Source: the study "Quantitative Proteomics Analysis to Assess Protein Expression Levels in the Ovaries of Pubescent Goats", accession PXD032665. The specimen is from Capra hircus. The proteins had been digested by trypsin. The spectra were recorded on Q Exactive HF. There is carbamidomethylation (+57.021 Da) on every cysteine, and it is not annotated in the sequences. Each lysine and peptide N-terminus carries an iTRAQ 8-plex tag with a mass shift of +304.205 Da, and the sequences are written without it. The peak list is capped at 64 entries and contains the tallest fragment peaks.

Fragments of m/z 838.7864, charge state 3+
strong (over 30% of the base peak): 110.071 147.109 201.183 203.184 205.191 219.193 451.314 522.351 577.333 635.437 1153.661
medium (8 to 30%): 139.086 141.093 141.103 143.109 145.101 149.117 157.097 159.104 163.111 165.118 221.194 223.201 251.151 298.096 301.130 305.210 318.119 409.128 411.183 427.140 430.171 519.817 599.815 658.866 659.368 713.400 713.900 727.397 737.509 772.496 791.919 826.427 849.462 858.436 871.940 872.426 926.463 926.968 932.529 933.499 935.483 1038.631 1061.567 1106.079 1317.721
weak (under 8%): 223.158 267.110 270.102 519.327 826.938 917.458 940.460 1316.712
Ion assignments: imm. H 110.07 | internal HL 251.15 | internal CH-CO 270.10 | internal CH 298.10 | internal YH 301.13 | whole tag 305.21 | internal HEC-H2O 409.13 | internal HEC 427.14 | internal YHE 430.17 | y1 451.31 | b4²⁺ 519.82 | y2 522.35 | b5²⁺ 577.33 | y7²⁺ 599.82 | y3 635.44 | b6²⁺ 658.87 | b6²⁺+i 659.37 | b7²⁺ 727.40 | b1 737.51 | y4 772.50 | b8²⁺ 791.92 | b9²⁺ 871.94 | y5 932.53 | b10²⁺ 940.46 | b4 1038.63 | y6 1061.57 | b5 1153.66 | b6 1316.71 | b6+i 1317.72
Suggested sequence: KSVDDYHECHLAK (very strong, 99%)
Precursor error: -3.6 ppm | Share of listed intensity explained: 49% | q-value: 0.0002 | Neutral mass: 2513.337 Da | Order not fixed by the main ion series: S2-D4